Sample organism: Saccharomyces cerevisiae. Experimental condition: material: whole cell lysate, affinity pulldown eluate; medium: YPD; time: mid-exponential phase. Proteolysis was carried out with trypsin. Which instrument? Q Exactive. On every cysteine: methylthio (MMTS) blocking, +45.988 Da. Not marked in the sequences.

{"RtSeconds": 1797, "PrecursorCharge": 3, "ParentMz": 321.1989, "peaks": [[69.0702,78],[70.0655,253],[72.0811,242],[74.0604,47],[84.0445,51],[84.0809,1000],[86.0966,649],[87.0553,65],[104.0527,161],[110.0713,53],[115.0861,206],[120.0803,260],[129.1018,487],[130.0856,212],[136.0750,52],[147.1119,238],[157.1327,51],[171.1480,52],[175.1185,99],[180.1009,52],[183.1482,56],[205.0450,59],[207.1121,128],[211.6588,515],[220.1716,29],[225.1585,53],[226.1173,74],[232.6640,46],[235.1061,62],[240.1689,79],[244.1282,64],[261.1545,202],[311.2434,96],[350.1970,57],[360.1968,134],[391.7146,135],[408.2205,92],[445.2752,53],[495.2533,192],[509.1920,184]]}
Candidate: KKPISFNK
Est. probability: 0.99
Mods: none | Chemical formula: C45H76N12O11 | Monoisotopic mass: 960.5757 Da | Intensity explained: 61% | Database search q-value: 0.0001 | From protein: Serine/threonine-protein kinase GIN4 (GIN4, Q12263) | Residues: 415-422 | Measured neutral mass: 960.575 Da | Stretches of unproven order: P3-I4
What each peak is: 147.1119 (y_1); 74.0604 (y_1++); 261.1545 (y_2); 408.2205 (y_3); 495.2533 (y_4); 129.1018 (b_2++); 130.0856 (y_1-NH3); 244.1282 (y_2-NH3); 240.1689 (b_2-NH3); 207.1121 (int. SF-CO); 235.1061 (int. SF); 70.0655 (Imm-P); 84.0809 (Imm-K-NH3); 86.0966 (Imm-L/I); 87.0553 (Imm-N); 120.0803 (Imm-F)